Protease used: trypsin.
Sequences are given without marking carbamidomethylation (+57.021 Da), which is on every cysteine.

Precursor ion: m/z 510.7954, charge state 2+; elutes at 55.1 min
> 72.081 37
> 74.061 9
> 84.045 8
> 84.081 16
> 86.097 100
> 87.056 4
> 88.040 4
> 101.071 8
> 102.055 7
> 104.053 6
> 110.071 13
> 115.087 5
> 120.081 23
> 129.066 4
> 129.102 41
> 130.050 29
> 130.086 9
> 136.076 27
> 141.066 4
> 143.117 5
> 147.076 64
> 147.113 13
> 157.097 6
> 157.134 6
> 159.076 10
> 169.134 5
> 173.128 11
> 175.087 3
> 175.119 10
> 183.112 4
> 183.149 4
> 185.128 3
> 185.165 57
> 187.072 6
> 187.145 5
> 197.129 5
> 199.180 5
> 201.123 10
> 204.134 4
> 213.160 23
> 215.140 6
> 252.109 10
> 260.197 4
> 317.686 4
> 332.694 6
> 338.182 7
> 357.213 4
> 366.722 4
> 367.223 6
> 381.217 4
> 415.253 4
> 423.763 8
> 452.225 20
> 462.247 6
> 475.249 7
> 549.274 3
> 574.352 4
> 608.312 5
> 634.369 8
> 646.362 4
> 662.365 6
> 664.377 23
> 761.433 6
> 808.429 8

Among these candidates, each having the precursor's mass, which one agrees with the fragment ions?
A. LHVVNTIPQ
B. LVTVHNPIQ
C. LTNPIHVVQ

Choice B, LVTVHNPIQ.

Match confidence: 95%
Matched peaks:
| m/z | ion |
|---|---|
| 72.08 | Imm-V |
| 74.06 | Imm-T |
| 84.05 | Imm-Q-NH3 |
| 86.10 | Imm-L/I |
| 87.06 | Imm-N |
| 101.07 | Imm-Q |
| 110.07 | Imm-H |
| 129.07 | y_1-H2O |
| 130.05 | y_1-NH3 |
| 147.08 | y_1 |
| 173.13 | VT-CO internal |
| 183.11 | VT-H2O internal |
| 185.17 | a_2 |
| 201.12 | VT internal |
| 213.16 | b_2 |
| 252.11 | HN internal |
| 332.69 | b_6(2+) |
| 338.18 | TVH internal |
| 357.21 | y_3 |
| 381.22 | b_7(2+) |
| 452.23 | TVHN internal |
| 462.25 | HNPI internal |
| 608.31 | y_5 |
| 646.36 | b_6-H2O |
| 664.38 | b_6 |
| 761.43 | b_7 |
| 808.43 | y_7 |